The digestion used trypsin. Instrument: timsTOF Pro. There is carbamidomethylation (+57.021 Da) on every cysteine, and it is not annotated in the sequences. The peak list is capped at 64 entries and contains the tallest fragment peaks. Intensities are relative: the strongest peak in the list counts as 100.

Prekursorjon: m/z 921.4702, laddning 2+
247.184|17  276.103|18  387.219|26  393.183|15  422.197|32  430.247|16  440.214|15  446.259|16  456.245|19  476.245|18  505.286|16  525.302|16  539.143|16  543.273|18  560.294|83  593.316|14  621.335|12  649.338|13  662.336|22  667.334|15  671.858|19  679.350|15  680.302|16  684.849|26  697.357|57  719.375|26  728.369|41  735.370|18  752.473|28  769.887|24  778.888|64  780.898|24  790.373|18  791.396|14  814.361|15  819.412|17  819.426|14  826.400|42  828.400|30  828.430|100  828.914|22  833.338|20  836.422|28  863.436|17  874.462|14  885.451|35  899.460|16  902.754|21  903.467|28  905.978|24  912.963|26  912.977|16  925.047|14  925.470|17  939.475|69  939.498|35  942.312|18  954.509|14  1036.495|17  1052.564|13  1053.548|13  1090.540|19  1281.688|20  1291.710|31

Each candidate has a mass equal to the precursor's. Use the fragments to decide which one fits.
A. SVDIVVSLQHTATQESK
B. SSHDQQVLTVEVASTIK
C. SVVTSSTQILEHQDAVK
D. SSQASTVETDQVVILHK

Option: C; peptide: SVVTSSTQILEHQDAVK. Number of matched b and y ions: 1 for A, 1 for B, 13 for C and 1 for D.

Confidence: secure, 99%
Peak labels:
mz,ion
560.294,y5
697.357,y6
826.400,y7
939.498,y8
1052.564,y9
1281.688,y11
684.849,y12(2+)
728.369,y13(2+)
778.888,y14(2+)
828.430,y15(2+)
387.219,b4
662.336,b7
903.467,b9
679.350,y6-H2O
719.375,y13-H2O(2+)
769.887,y14-H2O(2+)
819.426,y15-H2O(2+)
456.245,b5-H2O
543.273,b6-H2O
885.451,b9-H2O
790.373,b15-NH3(2+)
912.977,precursor-NH3(2+)